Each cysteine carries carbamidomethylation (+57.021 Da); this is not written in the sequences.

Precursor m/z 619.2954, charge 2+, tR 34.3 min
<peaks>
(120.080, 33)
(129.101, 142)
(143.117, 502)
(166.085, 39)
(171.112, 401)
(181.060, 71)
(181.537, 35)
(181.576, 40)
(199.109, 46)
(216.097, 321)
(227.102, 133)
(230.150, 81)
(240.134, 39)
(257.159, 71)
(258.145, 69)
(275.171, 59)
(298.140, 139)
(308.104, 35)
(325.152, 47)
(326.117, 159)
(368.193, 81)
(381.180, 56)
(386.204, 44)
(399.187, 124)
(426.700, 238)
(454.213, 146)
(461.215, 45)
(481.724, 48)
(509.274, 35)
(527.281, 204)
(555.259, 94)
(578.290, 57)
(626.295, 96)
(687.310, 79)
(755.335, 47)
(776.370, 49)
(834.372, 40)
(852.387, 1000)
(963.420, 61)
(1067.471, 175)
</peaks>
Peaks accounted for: y1 at 166.085 | y2 at 326.117 | y3 at 454.213 | y4 at 555.259 | y5 at 626.295 | y6 at 755.335 | y7 at 852.387 | y7^2 at 426.700 | y9 at 1067.471 | b2 at 171.112 | b3 at 258.145 | b4 at 386.204 | y2-H2O at 308.104 | y7-H2O at 834.372 | y8-NH3 at 963.420 | y8-H2O^2 at 481.724 | b3-H2O at 240.134 | b4-H2O at 368.193 | a2 at 143.117 | a3 at 230.150 | int(PE-CO) at 199.109 | int(SQ) at 216.097 | int(PE) at 227.102 | int(PEA) at 298.140 | int(PEAT) at 399.187 | int(ATKC) at 461.215 | int(PEATK) at 527.281 | int(PEATKC) at 687.310 | immonium F at 120.080
Proposed peptides:
1) AVSQPEATKCF (confidence 0.99)
Modifications: only the fixed ones
Theoretical neutral mass: 1236.5809 Da
Precursor error: -3.7 ppm
Share of listed intensity explained: 87%
Backbone bonds with an ion: 9 of 10
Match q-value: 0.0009
Protein: Lactotransferrin (LTF, P02788)
Position in protein: 29-39
Precursor neutral mass: 1236.576 Da
Residues whose order the peaks leave open: A1-V2

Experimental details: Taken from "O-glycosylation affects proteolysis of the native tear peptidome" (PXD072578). Source species: Homo sapiens. Sample conditions: material: tear fluid; extract: endogenous peptides (10 kDa filtrate). The analysis was done without digesting the sample with a protease. Setup: Orbitrap Eclipse, HCD.